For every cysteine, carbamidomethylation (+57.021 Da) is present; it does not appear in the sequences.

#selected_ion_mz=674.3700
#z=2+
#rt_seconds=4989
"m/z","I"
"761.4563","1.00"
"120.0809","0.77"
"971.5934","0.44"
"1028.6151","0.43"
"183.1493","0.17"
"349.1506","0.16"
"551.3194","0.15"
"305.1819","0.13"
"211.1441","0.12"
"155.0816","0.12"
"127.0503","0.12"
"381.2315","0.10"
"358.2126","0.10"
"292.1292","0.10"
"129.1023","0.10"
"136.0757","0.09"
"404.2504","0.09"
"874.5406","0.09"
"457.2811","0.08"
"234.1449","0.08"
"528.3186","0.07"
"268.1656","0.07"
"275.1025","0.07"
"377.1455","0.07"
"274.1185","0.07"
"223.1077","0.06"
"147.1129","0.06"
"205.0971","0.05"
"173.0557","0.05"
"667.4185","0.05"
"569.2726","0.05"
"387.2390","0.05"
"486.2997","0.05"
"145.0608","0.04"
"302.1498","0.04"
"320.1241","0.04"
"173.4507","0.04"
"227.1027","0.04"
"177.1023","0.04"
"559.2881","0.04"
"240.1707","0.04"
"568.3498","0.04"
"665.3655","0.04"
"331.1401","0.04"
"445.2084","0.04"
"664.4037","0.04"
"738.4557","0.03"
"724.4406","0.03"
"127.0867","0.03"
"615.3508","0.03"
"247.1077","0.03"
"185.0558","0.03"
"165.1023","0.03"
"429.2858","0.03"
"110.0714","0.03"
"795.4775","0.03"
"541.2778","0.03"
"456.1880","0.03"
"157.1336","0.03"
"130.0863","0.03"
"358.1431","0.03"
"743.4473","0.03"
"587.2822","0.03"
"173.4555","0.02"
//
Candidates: {"N[+0.9840]GFGPLPIFVASK": "99%"}
Modifications: deamidation on N1 | Formula: C65H98N14O17 | Monoisotopic mass: 1346.7234 Da | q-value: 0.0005 | Source protein: Bacteriophage Mx8 p63 C-terminal domain-containing protein (SMUL_1796, A0AA86ALX3) | Protein's organism: Sulfurospirillum multivorans | Observed mass: 1346.725 Da
Fragment matches:
- y7, 761.4563
- imm. F, 120.0809
- y9, 971.5934
- y10, 1028.6151
- internal-PL-CO, 183.1493
- a4, 349.1506
- y5, 551.3194
- y3, 305.1819
- internal-PL, 211.1441
- internal-GP, 155.0816
- y7^2, 381.2315
- internal-PIF, 358.2126
- a3, 292.1292
- y1-H2O, 129.1023
- y4, 404.2504
- y8, 874.5406
- internal-PIFV, 457.2811
- y2, 234.1449
- internal-PIFVA, 528.3186
- internal-GPL, 268.1656
- b4, 377.1455
- y1, 147.1129
- internal-GF, 205.0971
- b2, 173.0557
- internal-PLPIFV, 667.4185
- b6-H2O, 569.2726
- y9^2, 486.2997
- a2, 145.0608
- internal-FGP, 302.1498
- b3, 320.1241
- internal-GF-CO, 177.1023
- a6, 559.2881
- internal-PLPIF, 568.3498
- precursor-H2O^2, 665.3655
- y6, 664.4037
- internal-GP-CO, 127.0867
- internal-PIFVAS, 615.3508
- b5-H2O, 456.1880
- y1-NH3, 130.0863
- y7-H2O, 743.4473
- b6, 587.2822

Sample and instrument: The study covers Sulfurospirillum multivorans and Sulfurospirillum cavolei NBRC 109482. Sample details: material: cells; extract: crude extract, short SDS gel cleanup. Enzyme used for proteolysis: trypsin. Peptides were fragmented with HCD and the spectra were recorded on Orbitrap Fusion.